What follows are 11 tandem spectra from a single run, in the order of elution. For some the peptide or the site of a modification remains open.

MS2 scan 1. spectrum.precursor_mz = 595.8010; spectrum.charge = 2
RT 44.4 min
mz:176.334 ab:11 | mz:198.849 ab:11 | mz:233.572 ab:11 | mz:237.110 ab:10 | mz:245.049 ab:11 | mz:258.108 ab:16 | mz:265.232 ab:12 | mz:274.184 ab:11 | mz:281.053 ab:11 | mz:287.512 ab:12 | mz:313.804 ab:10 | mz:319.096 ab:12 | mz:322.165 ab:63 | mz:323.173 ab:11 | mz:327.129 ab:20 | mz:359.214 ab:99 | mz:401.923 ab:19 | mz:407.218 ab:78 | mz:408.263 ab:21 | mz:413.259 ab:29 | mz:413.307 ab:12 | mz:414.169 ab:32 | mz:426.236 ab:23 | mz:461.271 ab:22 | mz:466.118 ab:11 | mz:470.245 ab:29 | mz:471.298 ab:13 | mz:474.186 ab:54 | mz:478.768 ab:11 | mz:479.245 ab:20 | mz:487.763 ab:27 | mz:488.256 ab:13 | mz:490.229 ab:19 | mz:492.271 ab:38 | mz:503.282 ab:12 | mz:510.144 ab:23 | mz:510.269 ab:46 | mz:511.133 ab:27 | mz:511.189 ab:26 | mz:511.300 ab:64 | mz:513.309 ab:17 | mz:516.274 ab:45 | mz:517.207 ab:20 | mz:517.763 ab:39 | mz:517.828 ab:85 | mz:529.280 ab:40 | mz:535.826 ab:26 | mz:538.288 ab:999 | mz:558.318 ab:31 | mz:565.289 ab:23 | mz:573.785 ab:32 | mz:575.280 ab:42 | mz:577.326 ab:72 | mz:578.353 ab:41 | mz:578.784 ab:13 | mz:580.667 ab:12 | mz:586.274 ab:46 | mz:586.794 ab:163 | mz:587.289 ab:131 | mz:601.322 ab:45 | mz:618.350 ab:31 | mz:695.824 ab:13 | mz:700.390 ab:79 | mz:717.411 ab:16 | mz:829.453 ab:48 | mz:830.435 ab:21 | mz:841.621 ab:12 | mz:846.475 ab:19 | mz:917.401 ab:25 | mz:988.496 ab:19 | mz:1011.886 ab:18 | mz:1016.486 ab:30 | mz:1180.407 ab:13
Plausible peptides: {"DTQEVGMRVR": "near certain"}
Explained intensity: 57%
From protein: BAH and coiled-coil domain-containing protein 1 (BAHCC1, Q9P281)
Precursor neutral mass: 1189.587 Da
Annotation: 274.184 y2, 618.350 y5, 717.411 y6, 359.214 y6^2, 846.475 y7, 487.763 y8^2, 538.288 y9^2, 474.186 b4, 917.401 b8, 1016.486 b9, 413.259 y3-NH3, 601.322 y5-NH3, 700.390 y6-NH3, 478.768 y8-H2O^2, 479.245 y8-NH3^2, 529.280 y9-H2O^2, 327.129 b3-H2O, 586.794 precursor-H2O^2, 587.289 precursor-NH3^2, 258.108 int(QE)

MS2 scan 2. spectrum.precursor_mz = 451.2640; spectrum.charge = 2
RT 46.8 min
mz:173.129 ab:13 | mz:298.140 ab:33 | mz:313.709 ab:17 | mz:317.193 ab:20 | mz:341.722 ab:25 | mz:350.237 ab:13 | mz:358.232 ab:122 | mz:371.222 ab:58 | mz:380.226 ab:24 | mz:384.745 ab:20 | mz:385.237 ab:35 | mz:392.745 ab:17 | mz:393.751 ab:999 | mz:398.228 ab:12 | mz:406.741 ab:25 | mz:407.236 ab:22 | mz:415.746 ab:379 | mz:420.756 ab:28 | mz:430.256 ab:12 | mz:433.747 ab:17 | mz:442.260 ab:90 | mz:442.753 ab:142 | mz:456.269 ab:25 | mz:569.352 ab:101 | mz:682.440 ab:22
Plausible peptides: {"DSLLRRAA": "near certain"}
Explained intensity: 71%
From protein: DNA topoisomerase 2-beta (TOP2B, Q02880)
Precursor neutral mass: 900.513 Da
Annotation: 317.193 y3, 350.237 y6^2, 393.751 y7^2, 371.222 b6^2, 406.741 b7^2, 456.269 y4-NH3, 569.352 y5-NH3, 682.440 y6-NH3, 341.722 y6-NH3^2, 384.745 y7-H2O^2, 385.237 y7-NH3^2, 298.140 b3-H2O, 398.228 b7-NH3^2, 442.260 precursor-H2O^2, 442.753 precursor-NH3^2

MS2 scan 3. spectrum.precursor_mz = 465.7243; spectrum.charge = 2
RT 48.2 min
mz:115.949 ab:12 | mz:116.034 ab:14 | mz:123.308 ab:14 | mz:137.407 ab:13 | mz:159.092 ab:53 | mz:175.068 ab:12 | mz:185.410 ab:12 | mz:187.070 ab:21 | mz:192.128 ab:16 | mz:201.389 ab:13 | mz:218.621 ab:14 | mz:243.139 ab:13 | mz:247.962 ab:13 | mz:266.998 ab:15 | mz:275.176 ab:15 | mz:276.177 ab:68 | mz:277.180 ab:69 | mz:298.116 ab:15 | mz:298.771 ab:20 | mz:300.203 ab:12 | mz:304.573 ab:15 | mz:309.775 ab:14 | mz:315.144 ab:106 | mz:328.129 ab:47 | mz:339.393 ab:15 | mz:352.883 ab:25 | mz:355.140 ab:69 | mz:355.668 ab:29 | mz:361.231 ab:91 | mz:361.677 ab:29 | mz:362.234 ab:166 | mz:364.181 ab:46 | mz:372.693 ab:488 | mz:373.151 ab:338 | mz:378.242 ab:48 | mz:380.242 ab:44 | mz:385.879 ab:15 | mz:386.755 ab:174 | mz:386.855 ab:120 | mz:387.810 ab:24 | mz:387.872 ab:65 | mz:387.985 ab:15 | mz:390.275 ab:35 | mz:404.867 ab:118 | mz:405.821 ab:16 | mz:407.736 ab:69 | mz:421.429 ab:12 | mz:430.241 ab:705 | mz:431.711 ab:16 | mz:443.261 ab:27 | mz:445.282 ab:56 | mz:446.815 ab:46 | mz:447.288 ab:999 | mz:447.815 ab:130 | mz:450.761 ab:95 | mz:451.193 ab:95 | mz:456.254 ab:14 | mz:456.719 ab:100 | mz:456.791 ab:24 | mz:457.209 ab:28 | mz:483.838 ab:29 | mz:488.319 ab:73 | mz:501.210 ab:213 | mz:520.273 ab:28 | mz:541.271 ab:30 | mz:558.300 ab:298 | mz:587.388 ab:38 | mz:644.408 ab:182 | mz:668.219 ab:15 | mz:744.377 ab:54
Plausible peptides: {"DAWQPTGR": "very likely"}
Explained intensity: 43%
From protein: Zinc finger and BTB domain-containing protein 46 (ZBTB46, Q86UZ6)
Precursor neutral mass: 929.434 Da
Annotation: 430.241 y4, 558.300 y5, 744.377 y6, 372.693 y6^2, 187.070 b2, 373.151 b3, 501.210 b4, 541.271 y5-NH3, 364.181 y6-NH3^2, 355.140 b3-H2O, 456.719 precursor-H2O^2, 457.209 precursor-NH3^2, 315.144 int(WQ), 159.092 W immonium

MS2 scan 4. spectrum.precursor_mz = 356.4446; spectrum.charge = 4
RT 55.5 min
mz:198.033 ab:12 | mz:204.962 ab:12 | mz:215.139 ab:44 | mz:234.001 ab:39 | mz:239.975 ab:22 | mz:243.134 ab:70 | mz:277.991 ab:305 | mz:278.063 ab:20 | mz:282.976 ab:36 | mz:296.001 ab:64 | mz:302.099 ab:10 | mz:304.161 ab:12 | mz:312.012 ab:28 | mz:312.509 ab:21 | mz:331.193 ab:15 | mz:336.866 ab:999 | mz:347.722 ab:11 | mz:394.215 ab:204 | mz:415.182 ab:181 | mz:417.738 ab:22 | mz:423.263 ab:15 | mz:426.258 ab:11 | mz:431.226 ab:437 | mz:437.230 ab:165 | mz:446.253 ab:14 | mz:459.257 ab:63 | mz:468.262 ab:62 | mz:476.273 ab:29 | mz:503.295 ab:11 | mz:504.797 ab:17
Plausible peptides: {"IEGDYKTIAKER": "near certain"}
Explained intensity: 59%
From protein: Endophilin-B1 (SH3GLB1, Q9Y371)
Precursor neutral mass: 1421.749 Da
Annotation: 304.161 y2, 503.295 y4, 423.263 y7^2, 504.797 y8^2, 336.866 y8^3, 394.215 y10^3, 437.230 y11^3, 243.134 b2, 415.182 b4, 215.139 a2, 302.099 int(EGD)

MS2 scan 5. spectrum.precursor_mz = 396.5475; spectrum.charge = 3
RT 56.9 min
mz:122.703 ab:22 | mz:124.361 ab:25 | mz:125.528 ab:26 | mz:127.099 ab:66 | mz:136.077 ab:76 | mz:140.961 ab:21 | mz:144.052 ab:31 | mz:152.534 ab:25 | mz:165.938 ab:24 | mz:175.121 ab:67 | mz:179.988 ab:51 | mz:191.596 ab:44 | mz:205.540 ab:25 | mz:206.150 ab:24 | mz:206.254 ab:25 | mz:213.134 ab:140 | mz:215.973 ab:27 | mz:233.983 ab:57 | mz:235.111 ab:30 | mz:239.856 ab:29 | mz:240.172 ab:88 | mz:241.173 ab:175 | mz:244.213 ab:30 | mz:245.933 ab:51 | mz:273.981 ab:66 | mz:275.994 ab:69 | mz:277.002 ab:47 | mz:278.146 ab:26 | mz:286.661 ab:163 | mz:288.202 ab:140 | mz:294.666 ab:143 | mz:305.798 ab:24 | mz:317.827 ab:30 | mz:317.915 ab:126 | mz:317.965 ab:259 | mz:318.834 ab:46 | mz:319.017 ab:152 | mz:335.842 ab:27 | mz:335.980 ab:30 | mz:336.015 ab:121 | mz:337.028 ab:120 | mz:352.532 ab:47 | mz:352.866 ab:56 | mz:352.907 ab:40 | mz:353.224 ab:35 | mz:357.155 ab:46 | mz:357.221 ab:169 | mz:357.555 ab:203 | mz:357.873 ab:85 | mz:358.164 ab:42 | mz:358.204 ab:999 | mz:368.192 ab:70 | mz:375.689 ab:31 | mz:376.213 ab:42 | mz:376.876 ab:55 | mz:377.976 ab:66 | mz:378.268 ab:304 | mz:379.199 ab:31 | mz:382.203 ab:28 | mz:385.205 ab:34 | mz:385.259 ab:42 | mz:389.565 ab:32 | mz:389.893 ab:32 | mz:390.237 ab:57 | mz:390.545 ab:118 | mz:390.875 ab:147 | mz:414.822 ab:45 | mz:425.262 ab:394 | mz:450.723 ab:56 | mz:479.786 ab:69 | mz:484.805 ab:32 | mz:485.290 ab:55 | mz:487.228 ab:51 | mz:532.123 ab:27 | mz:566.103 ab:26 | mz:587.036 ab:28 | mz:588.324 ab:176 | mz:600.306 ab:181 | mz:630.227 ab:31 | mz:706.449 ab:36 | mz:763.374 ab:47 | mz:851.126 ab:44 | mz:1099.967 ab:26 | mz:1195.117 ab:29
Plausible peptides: {"DNRTLYHLR": "near certain"}
Explained intensity: 41%
From protein: NADH dehydrogenase [ubiquinone] 1 alpha subcomplex subunit 10, mitochondrial (NDUFA10, O95299)
Precursor neutral mass: 1186.621 Da
Annotation: 175.121 y1, 288.202 y2, 425.262 y3, 213.134 y3^2, 588.324 y4, 294.666 y4^2, 479.786 y7^2, 358.204 y8^3, 487.228 b4, 600.306 b5, 763.374 b6, 450.723 b7^2, 235.111 b4-H2O^2, 390.545 precursor-H2O^3, 390.875 precursor-NH3^3, 136.077 Y immonium

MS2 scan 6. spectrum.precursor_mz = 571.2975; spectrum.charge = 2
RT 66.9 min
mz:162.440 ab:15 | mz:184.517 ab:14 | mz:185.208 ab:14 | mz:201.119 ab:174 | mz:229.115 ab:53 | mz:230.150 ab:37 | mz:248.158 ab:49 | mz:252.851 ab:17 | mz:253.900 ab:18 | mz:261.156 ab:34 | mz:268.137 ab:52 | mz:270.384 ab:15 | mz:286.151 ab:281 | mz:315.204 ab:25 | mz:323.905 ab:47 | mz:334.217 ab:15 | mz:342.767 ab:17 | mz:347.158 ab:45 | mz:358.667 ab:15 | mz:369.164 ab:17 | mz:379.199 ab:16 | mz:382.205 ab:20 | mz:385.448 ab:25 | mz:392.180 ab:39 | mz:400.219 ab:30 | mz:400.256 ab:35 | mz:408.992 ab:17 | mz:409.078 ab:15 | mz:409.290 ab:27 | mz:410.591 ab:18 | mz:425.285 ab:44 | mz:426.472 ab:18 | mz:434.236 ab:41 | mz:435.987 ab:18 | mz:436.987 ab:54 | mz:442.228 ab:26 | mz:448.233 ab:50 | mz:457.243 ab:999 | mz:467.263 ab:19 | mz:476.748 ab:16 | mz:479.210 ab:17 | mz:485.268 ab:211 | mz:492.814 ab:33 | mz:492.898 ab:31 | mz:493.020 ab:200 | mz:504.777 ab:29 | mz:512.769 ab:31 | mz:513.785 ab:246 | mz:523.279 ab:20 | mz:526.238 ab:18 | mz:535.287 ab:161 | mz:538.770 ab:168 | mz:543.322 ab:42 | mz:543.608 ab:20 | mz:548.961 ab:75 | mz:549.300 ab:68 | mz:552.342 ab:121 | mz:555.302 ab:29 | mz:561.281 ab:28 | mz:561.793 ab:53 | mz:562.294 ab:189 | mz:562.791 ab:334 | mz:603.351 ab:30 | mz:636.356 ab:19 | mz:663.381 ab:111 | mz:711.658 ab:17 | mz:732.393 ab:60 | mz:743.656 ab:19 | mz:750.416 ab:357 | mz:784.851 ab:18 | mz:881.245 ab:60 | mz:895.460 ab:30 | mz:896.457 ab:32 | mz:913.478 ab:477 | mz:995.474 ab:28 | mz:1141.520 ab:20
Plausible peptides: {"DIYSKTWTK": "near certain"}
Explained intensity: 57%
From protein: Gigaxonin (GAN, Q9H2C0)
Precursor neutral mass: 1140.580 Da
Annotation: 248.158 y2, 434.236 y3, 535.287 y4, 663.381 y5, 750.416 y6, 913.478 y7, 457.243 y7^2, 513.785 y8^2, 229.115 b2, 392.180 b3, 479.210 b4, 995.474 b8, 230.150 y2-H2O, 732.393 y6-H2O, 895.460 y7-H2O, 896.457 y7-NH3, 448.233 y7-H2O^2, 504.777 y8-H2O^2, 562.294 precursor-H2O^2, 562.791 precursor-NH3^2, 379.199 int(YSK)

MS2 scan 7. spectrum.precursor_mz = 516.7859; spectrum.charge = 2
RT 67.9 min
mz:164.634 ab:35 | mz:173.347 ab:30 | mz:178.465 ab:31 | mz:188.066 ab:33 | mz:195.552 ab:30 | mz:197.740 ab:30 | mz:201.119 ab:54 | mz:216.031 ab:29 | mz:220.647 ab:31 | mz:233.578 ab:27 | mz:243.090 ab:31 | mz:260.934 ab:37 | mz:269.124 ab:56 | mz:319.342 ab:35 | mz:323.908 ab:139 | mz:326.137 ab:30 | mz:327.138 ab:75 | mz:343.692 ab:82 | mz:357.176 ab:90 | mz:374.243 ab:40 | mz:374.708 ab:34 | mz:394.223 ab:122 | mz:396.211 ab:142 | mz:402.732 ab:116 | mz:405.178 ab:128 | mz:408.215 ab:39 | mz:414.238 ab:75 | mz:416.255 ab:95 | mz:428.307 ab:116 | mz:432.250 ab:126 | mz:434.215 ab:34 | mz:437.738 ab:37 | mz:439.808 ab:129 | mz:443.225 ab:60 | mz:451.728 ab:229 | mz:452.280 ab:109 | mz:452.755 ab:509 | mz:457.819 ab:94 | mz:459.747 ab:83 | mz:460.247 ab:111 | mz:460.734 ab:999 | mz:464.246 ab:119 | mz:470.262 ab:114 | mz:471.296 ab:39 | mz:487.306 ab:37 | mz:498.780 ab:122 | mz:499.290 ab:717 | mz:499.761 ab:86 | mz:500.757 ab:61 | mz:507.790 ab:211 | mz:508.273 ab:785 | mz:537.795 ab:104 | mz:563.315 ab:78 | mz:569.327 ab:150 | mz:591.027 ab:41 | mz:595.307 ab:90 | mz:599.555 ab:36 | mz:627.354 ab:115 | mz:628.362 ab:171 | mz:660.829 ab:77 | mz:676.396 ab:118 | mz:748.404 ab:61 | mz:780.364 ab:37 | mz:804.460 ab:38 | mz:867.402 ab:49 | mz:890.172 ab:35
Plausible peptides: {"DIQIVSTTR": "likely"}
Precursor neutral mass: 1031.557 Da
Annotation: 464.246 y4, 563.315 y5, 676.396 y6, 804.460 y7, 402.732 y7^2, 357.176 b3, 470.262 b4, 569.327 b5, 394.223 y7-NH3^2, 507.790 precursor-H2O^2, 508.273 precursor-NH3^2

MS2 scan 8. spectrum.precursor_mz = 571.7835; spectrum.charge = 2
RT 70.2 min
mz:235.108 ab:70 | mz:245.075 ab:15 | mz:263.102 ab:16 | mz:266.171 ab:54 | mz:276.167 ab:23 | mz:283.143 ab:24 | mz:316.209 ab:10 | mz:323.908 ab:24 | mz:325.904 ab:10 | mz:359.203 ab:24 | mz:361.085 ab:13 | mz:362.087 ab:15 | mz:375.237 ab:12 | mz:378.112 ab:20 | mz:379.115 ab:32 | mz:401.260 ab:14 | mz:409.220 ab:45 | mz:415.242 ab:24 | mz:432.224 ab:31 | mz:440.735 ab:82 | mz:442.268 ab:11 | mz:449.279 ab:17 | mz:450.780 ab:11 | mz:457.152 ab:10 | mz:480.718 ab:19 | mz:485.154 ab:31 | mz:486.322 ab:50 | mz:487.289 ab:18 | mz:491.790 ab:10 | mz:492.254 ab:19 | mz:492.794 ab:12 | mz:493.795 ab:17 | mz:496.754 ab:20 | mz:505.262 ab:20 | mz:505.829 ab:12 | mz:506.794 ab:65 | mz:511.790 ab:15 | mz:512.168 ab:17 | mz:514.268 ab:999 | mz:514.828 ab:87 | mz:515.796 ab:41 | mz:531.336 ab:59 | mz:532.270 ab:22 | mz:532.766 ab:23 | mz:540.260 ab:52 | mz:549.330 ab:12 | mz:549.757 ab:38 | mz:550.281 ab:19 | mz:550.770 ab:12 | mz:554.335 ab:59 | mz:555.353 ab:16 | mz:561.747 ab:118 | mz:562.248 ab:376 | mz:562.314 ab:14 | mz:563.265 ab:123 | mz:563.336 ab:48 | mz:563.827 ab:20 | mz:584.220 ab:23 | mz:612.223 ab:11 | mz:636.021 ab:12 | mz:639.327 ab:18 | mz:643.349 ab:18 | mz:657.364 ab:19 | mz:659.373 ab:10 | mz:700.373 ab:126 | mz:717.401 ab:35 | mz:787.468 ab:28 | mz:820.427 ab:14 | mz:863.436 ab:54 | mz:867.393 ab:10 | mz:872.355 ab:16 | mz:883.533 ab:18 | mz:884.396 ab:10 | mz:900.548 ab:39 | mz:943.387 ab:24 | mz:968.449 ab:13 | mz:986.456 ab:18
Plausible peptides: {"DFYGEVRTR": "near certain"}
Explained intensity: 50%
From protein: Phosphatidylinositol 3,4,5-trisphosphate 3-phosphatase and dual-specificity protein phosphatase PTEN (PTEN, P60484)
Precursor neutral mass: 1141.552 Da
Annotation: 276.167 y2, 531.336 y4, 266.171 y4^2, 717.401 y6, 359.203 y6^2, 440.735 y7^2, 514.268 y8^2, 263.102 b2, 612.223 b5, 867.393 b7, 968.449 b8, 415.242 y3-NH3, 643.349 y5-NH3, 700.373 y6-NH3, 863.436 y7-NH3, 432.224 y7-NH3^2, 505.262 y8-H2O^2, 235.108 a2, 563.265 precursor-NH3^2

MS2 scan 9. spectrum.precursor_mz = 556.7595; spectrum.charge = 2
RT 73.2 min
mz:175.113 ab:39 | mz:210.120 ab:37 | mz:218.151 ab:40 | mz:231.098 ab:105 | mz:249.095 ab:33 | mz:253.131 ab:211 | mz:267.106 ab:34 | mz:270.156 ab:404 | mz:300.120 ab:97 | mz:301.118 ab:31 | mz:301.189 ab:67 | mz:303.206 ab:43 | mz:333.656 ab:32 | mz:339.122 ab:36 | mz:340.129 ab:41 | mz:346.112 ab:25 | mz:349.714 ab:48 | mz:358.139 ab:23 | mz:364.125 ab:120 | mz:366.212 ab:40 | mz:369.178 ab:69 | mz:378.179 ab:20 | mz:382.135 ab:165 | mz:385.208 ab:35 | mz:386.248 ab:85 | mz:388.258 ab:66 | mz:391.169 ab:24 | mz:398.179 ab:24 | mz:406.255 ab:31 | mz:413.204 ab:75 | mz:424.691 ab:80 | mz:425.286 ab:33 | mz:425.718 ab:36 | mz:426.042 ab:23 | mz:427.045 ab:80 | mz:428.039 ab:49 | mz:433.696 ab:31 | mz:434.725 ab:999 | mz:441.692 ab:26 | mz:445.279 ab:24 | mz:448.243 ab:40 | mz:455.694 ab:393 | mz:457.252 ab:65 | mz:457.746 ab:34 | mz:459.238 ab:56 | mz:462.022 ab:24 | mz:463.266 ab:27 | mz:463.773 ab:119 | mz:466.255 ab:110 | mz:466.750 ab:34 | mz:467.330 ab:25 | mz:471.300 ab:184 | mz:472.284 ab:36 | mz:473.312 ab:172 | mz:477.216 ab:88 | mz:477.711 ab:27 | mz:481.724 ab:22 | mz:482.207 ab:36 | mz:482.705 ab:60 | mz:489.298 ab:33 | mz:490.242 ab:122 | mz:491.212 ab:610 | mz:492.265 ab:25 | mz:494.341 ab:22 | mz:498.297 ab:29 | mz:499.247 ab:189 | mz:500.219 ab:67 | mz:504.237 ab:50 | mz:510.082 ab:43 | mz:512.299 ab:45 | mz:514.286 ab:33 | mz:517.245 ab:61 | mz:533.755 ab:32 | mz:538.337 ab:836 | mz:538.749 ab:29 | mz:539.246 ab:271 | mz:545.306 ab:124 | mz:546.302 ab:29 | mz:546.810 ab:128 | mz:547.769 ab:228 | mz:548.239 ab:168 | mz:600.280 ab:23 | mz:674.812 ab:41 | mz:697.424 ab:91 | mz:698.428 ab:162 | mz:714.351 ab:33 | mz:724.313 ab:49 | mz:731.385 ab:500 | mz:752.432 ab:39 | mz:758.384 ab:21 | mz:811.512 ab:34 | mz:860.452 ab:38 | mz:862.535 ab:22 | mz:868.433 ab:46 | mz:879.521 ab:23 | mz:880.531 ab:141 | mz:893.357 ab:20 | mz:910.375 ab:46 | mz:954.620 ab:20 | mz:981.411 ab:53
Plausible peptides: {"DEHWRGEAL": "near certain"}
Explained intensity: 39%
From protein: Centriolin (CNTRL, Q7Z7A1)
Precursor neutral mass: 1111.504 Da
Annotation: 545.306 y5, 731.385 y6, 868.433 y7, 434.725 y7^2, 499.247 y8^2, 382.135 b3, 724.313 b5, 391.169 b6^2, 910.375 b7, 455.694 b7^2, 981.411 b8, 491.212 b8^2, 714.351 y6-NH3, 425.718 y7-H2O^2, 490.242 y8-H2O^2, 364.125 b3-H2O, 893.357 b7-NH3, 482.207 b8-H2O^2, 482.705 b8-NH3^2, 548.239 precursor-NH3^2

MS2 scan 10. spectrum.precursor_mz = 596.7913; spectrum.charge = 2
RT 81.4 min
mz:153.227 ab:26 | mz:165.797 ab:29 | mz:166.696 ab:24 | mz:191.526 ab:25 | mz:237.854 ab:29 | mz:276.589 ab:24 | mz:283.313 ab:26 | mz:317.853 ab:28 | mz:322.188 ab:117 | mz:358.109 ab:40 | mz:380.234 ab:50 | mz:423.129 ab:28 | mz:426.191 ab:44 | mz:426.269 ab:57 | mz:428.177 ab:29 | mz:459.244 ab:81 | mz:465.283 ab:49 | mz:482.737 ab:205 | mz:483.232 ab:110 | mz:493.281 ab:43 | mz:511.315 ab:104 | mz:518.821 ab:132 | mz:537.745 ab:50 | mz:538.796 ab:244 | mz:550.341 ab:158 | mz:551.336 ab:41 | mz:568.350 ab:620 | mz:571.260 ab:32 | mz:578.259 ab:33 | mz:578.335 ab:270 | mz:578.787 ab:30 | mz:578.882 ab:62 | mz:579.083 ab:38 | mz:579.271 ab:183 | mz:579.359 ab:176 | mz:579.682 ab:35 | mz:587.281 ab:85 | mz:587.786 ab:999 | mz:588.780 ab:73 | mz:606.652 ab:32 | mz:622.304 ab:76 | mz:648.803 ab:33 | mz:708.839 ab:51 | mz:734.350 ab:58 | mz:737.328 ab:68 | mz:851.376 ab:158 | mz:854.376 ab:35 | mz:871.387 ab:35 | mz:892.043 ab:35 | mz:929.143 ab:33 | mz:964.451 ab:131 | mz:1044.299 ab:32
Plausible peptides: {"EVINDYHFR": "near certain"}
Explained intensity: 39%
Precursor neutral mass: 1191.568 Da
Annotation: 322.188 y2, 459.244 y3, 622.304 y4, 737.328 y5, 851.376 y6, 426.191 y6^2, 964.451 y7, 482.737 y7^2, 571.260 b5, 734.350 b6, 871.387 b7, 854.376 b7-NH3, 587.786 precursor-H2O^2

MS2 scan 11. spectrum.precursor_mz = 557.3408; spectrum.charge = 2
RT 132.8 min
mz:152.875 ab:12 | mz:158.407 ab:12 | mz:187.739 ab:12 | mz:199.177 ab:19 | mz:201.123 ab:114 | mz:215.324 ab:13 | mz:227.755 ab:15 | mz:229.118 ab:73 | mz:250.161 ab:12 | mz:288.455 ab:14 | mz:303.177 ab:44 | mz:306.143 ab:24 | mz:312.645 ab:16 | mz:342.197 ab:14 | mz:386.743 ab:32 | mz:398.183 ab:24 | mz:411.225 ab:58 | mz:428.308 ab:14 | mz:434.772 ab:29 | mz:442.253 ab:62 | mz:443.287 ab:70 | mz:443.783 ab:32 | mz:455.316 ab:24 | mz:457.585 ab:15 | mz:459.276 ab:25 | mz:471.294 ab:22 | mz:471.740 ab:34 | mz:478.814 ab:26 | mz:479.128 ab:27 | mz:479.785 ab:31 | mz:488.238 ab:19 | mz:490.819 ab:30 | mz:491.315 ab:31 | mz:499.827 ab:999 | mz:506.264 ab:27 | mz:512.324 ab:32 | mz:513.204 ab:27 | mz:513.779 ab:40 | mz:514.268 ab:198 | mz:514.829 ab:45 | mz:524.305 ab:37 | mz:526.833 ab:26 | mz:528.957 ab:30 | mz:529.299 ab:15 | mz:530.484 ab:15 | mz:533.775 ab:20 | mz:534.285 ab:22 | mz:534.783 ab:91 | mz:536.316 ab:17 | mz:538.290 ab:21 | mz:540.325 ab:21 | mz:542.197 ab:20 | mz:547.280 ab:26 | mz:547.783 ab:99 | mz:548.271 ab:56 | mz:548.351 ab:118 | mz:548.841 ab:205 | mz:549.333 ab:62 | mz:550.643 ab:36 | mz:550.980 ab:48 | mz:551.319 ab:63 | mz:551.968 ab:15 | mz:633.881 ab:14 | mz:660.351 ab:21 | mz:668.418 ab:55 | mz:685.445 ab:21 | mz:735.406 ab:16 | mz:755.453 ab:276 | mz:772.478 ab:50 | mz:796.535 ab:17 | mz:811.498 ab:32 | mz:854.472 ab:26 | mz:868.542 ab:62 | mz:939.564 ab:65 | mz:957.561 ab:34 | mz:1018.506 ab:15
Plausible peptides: {"DLISLIRQR": "near certain"}
Explained intensity: 53%
From protein: Coilin (COIL, P38432)
Precursor neutral mass: 1112.667 Da
Annotation: 303.177 y2, 459.276 y3, 685.445 y5, 772.478 y6, 386.743 y6^2, 443.287 y7^2, 499.827 y8^2, 229.118 b2, 342.197 b3, 811.498 b7, 939.564 b8, 442.253 y3-NH3, 668.418 y5-NH3, 755.453 y6-NH3, 868.542 y7-NH3, 434.772 y7-NH3^2, 490.819 y8-H2O^2, 491.315 y8-NH3^2, 411.225 b4-H2O, 524.305 b5-H2O, 201.123 a2

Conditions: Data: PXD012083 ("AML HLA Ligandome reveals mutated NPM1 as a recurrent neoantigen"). The material is from Homo sapiens. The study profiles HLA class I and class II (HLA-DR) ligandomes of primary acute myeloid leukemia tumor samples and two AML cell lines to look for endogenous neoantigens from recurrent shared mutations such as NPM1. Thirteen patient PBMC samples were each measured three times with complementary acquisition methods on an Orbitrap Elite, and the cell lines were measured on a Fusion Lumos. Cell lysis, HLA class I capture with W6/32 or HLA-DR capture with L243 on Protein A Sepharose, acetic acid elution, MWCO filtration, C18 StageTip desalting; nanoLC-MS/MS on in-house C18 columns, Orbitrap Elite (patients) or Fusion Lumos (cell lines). Experimental condition: material: peripheral blood mononuclear cells; clinical group: acute myeloid leukemia; extract: HLA-bound peptides (immunoprecipitation). No protease step here; the peptides were measured undigested. The fragmentation method was CID.